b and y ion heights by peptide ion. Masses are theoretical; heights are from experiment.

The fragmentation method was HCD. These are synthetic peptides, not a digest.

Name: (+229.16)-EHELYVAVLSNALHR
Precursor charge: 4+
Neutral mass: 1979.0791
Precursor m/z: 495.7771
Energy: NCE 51
# MZ	Rel. Int. (%)	assignment
156.59	3	y2++
175.12	50	y1
248.64	26	b2++
312.18	21	y2
313.16	100	b3++
359.21	46	b1
369.70	86	b4++
425.26	11	y3
451.23	28	b5++
496.27	56	b2
500.77	5	b6++
536.29	1	b7++
610.34	7	y5
625.31	58	b3
697.37	14	y6
738.40	29	b4
810.46	6	y7
901.46	9	b5
909.53	1	y8
980.56	1	y9
1000.53	2	b6
//

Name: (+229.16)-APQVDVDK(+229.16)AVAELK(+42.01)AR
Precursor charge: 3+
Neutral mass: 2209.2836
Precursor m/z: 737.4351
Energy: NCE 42
# MZ	Rel. Int. (%)	assignment
175.12	40	y1
246.16	8	y2
301.21	100	b1
398.26	4	b2
416.26	6	y3
526.32	17	b3
529.35	27	y4
625.39	7	b4
628.90	55	y9++
656.39	7	b8++
658.39	6	y5
686.41	6	y10++
691.91	12	b9++
729.43	16	y6
735.95	26	y11++
740.41	22	b5
741.44	13	b10++
776.96	7	b11++
793.46	7	y12++
828.49	12	y7
839.48	3	b6
841.48	15	b12++
842.99	6	y13++
898.02	5	b13++
899.53	14	y8
907.02	7	y14++
954.51	13	b7
955.55	37	y15++
983.07	2	b14++
1018.59	3	b15++
1256.79	4	y9
1371.82	3	y10
1470.88	1	y11
1585.91	2	y12
1684.98	2	y13
//

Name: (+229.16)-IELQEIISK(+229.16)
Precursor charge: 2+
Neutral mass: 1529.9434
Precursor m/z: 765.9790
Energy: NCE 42
# MZ	Rel. Int. (%)	assignment
343.25	93	b1
376.28	100	y1
463.31	45	y2
472.30	82	b2
576.39	33	y3
585.38	28	b3
689.48	18	y4
713.44	30	b4
842.48	61	b5
946.58	13	y6
955.57	31	b6
1059.66	8	y7
1068.65	8	b7
1188.70	10	y8
//

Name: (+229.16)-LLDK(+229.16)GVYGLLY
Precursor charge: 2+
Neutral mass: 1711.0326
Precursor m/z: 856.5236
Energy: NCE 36
# MZ	Rel. Int. (%)	assignment
182.08	2	y1
295.17	4	y2
343.25	11	b1
456.34	5	b2
493.33	11	b5++
542.86	24	b6++
571.37	24	b3
624.39	28	b7++
652.90	100	b8++
709.44	69	b9++
765.99	27	b10++
928.62	4	b4
985.64	5	b5
1084.71	5	b6
1141.68	8	y8
1247.78	3	b7
1256.71	3	y9
1304.80	6	b8
1369.79	4	y10
1417.88	2	b9
//

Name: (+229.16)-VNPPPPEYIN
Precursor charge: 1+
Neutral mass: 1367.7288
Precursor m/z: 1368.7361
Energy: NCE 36
# MZ	Rel. Int. (%)	assignment
329.24	35	b1
443.28	100	b2
540.33	64	b3
635.30	10	y5
637.39	9	b4
732.36	63	y6
829.41	41	y7
926.46	24	y8
//

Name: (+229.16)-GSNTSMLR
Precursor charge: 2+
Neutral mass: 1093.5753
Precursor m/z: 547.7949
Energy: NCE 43
# MZ	Rel. Int. (%)	assignment
175.12	100	y1
287.19	9	b1
288.20	7	y2
374.22	9	b2
419.24	4	y3
488.27	25	b3
506.28	9	y4
589.31	31	b4
607.32	8	y5
676.35	70	b5
721.37	4	y6
807.39	26	b6
808.40	15	y7
920.47	13	b7
//

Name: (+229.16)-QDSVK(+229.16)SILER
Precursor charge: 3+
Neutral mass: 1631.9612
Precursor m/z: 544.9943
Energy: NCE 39
# MZ	Rel. Int. (%)	assignment
175.12	100	y1
304.16	5	y2
358.23	15	b1
417.25	5	y3
473.26	46	b2
487.81	4	y6++
508.81	31	b5++
530.33	6	y4
537.35	5	y7++
552.33	55	b6++
560.29	13	b3
580.86	67	y8++
608.87	44	b7++
617.36	10	y5
638.38	16	y9++
659.36	7	b4
665.41	26	b8++
729.93	41	b9++
//

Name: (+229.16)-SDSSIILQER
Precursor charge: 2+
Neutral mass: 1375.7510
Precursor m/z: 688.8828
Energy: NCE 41
# MZ	Rel. Int. (%)	assignment
175.12	83	y1
304.16	11	y2
317.20	11	b1
432.22	49	y3
519.26	17	b3
545.30	12	y4
606.29	96	b4
658.39	9	y5
719.38	100	b5
771.47	5	y6
832.46	47	b6
858.50	7	y7
945.54	54	y8
1060.56	6	y9
1073.60	2	b8
//

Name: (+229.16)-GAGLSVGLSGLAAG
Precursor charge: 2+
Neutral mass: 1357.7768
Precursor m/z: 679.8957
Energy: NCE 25
# MZ	Rel. Int. (%)	assignment
147.08	9	y2
218.11	9	y3
528.33	41	b4
615.37	25	b5
714.43	55	b6
771.46	59	b7
884.54	48	b8
971.57	20	b9
1028.59	100	b10
1141.68	20	b11
//

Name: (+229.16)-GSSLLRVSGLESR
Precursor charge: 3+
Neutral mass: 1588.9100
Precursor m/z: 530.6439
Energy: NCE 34
# MZ	Rel. Int. (%)	assignment
175.12	16	y1
262.15	77	y2
391.19	3	y3
422.27	16	b6++
452.25	1	y8++
461.26	8	b3
471.80	2	b7++
504.28	2	y4
508.80	1	y9++
515.32	3	b8++
543.83	10	b9++
561.30	9	y5
574.34	25	b4
600.37	22	b10++
608.85	2	y11++
648.33	21	y6
652.37	2	y12++
664.89	100	b11++
687.42	6	b5
708.41	16	b12++
747.40	14	y7
//

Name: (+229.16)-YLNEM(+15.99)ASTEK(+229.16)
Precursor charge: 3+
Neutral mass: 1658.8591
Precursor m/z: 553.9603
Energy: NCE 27
# MZ	Rel. Int. (%)	assignment
376.28	41	y1
382.72	5	y5++
456.24	10	y6++
505.32	57	y2
506.32	59	b2
606.37	57	y3
620.36	33	b3
693.40	100	y4
749.40	21	b4
764.44	53	y5
896.44	7	b5
911.47	7	y6
//

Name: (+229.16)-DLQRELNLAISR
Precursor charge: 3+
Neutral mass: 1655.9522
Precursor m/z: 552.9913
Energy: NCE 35
# MZ	Rel. Int. (%)	assignment
175.12	100	y1
262.15	22	y2
280.18	2	y5++
345.20	70	b1
371.72	45	b4++
375.24	26	y3
436.25	23	b5++
446.27	56	y4
458.28	36	b2
492.79	10	b6++
536.32	10	y9++
549.81	67	b7++
559.36	28	y5
586.34	21	b3
600.35	5	y10++
606.35	49	b8++
641.87	90	b9++
656.89	64	y11++
673.40	27	y6
698.41	29	b10++
741.93	22	b11++
742.44	16	b4
786.48	15	y7
915.53	13	y8
1098.61	2	b7
1282.73	3	b9
//

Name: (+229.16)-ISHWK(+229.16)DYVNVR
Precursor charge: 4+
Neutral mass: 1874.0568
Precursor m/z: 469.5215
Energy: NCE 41
# MZ	Rel. Int. (%)	assignment
175.12	37	y1
274.19	8	y2
284.18	10	b3++
343.25	49	b1
370.90	9	b5+++
377.22	4	b4++
388.23	22	y3
409.24	34	b6+++
430.29	100	b2
463.60	2	b7+++
487.30	23	y4
555.84	1	b5++
561.83	33	y7++
567.35	48	b3
613.36	9	b6++
650.36	46	y5
654.87	22	y8++
694.89	2	b7++
723.40	1	y9++
753.42	2	b4
765.39	26	y6
//

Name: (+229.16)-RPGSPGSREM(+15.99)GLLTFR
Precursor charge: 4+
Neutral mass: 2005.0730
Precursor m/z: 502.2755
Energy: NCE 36
# MZ	Rel. Int. (%)	assignment
175.12	97	y1
193.64	27	b1++
268.66	7	y4++
270.68	10	b3++
314.19	23	b4++
322.19	27	y2
342.20	27	b8+++
385.21	13	b9+++
386.27	10	b1
391.23	13	b6++
423.24	77	y3
434.75	20	b7++
453.23	10	b11+++
460.57	23	y12+++
490.93	20	b12+++
528.62	23	b13+++
536.32	100	y4
562.30	27	b14+++
569.81	10	y9++
577.32	3	b9++
611.33	20	b15+++
613.32	3	y10++
641.83	27	y11++
649.40	20	y5
690.36	53	y12++
706.42	60	y6
733.87	3	y13++
735.89	7	b12++
792.43	10	b13++
842.95	7	b14++
853.46	7	y7
//